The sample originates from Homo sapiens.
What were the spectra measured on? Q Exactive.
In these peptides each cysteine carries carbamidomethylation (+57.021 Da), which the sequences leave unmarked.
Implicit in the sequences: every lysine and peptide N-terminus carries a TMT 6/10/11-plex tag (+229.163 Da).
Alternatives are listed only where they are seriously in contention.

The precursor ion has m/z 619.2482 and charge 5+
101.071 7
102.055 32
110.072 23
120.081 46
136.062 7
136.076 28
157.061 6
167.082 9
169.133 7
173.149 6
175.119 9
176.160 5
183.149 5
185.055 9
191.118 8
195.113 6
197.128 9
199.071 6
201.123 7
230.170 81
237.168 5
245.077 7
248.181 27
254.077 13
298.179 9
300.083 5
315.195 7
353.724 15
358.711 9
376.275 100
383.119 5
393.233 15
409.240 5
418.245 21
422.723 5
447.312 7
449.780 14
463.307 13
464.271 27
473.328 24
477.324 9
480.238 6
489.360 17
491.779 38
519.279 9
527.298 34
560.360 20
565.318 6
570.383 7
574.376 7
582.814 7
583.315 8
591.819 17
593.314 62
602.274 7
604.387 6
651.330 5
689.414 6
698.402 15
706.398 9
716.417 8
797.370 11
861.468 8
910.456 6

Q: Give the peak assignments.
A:
y1 +K	376.275
y4++ +SSR	353.724
y5++ +E	418.245
y6++ +F	491.779
y7++ +A	527.298
y8++ +E	591.819
b1 +Y	393.233
b2 +A	464.271
b3 +E	593.314
b4 +I	706.398
y4-NH3	689.414
y5-H2O++	409.240
y8-H2O++	582.814
a3	565.318
int DE	245.077
E immonium	102.055
F immonium	120.081
Y immonium	136.076
tag ion	230.170
y8-H2O++ iso1	583.315

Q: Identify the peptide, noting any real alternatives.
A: YAEIS[Phospho]S[Phospho]DEDNDS[Phospho]DEAFESSRK
Posterior probability: 0.98

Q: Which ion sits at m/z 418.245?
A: The peak at m/z 418.245 belongs to y5++, i.e. the last 5 residues (ESSRK), charge 2+.

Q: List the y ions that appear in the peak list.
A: y1, y4, y5, y6, y7 and y8.

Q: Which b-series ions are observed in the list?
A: b1, b2, b3 and b4.